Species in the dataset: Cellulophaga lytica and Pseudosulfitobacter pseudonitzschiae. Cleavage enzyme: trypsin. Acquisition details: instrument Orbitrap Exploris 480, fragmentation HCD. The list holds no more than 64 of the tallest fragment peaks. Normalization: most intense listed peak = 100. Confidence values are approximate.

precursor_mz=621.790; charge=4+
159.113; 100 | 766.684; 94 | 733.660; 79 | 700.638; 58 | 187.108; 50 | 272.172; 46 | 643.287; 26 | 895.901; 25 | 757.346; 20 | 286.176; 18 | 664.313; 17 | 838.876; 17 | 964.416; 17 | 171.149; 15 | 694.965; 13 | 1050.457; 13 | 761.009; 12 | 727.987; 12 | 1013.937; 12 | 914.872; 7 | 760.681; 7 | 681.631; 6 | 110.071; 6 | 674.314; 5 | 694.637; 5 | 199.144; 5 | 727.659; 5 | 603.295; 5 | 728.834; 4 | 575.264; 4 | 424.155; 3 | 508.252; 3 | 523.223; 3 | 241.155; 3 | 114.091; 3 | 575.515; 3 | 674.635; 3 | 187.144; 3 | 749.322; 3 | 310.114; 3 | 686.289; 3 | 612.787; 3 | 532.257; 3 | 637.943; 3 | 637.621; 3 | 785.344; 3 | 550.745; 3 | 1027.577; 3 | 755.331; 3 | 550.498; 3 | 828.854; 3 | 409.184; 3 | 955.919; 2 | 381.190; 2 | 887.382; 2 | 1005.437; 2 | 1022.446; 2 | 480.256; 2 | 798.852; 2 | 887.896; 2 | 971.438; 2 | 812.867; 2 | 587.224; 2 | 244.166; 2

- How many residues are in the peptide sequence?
  23 residues long.

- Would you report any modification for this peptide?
  No.

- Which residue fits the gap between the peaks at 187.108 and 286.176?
  Observed difference: 99.068. Matching residue: valine (V). Residue mass: 99.068.

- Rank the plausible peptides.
  - SVVVGDHNYGEGSSREHAAMEPR | confident, 99%

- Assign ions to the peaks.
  {"a2": 159.113, "y21(3+)": 766.684, "y20(3+)": 733.660, "y19(3+)": 700.638, "b2": 187.108, "y2": 272.172, "y17(3+)": 643.287, "y16(2+)": 895.901, "y14(2+)": 757.346, "b3": 286.176, "y12(2+)": 664.313, "y15(2+)": 838.876, "internal VV-CO": 171.149, "y19(2+)": 1050.457, "y18(3+)": 681.631, "immonium H": 110.071, "internal VV": 199.144, "y5": 603.295, "y13(2+)": 728.834, "y21(4+)": 575.264, "internal GDHN": 424.155, "y21(4+) M+1": 575.515, "internal GDH": 310.114, "b14-NH3(2+)": 686.289, "y4": 532.257, "y20(4+) M+1": 550.745, "y20(4+)": 550.498, "internal VGDH": 409.184, "y17-NH3(2+)": 955.919, "y16-NH3(2+)": 887.382}